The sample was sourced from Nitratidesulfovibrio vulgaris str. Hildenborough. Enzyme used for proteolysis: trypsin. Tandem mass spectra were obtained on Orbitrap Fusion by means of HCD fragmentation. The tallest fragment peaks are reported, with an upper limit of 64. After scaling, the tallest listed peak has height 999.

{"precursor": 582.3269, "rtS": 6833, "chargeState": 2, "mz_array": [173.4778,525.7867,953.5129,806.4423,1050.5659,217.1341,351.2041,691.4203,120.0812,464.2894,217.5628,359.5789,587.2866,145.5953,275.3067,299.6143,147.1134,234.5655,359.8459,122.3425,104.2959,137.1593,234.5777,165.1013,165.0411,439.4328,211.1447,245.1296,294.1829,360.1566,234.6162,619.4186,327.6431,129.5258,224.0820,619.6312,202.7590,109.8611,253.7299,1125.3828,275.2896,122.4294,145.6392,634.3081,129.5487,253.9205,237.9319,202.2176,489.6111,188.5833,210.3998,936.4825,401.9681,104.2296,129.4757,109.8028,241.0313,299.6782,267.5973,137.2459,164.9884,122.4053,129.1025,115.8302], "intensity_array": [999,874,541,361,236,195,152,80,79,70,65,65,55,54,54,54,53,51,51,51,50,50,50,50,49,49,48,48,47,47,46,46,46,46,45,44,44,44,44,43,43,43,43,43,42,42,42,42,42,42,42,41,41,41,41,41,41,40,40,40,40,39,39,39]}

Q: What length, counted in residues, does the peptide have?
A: The peptide is 10 residues long.

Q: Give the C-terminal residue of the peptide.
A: It is lysine (K).

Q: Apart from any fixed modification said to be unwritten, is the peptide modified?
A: None to report.

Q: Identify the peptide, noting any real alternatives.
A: IPFDNILGFK [0.99]

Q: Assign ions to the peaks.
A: 147.11 is y_1, 294.18 is y_2, 351.20 is y_3, 464.29 is y_4, 691.42 is y_6, 806.44 is y_7, 953.51 is y_8, 1050.57 is y_9, 525.79 is y_9++, 211.14 is b_2, 587.29 is b_5, 129.10 is y_1-H2O, 936.48 is y_8-NH3, 217.13 is internal PF-CO, 245.13 is internal PF, 360.16 is internal PFD, 120.08 is immonium F

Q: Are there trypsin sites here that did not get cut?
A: No missed cleavages.

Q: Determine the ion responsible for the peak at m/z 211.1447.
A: Peak m/z 211.1447 -> b_2: the first 2 residues (IP), charge 1+.

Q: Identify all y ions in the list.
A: y1, y2, y3, y4, y6, y7, y8 and y9.

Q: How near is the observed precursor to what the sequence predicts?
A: Theoretical m/z = 582.3266, thus error = +0.5 ppm.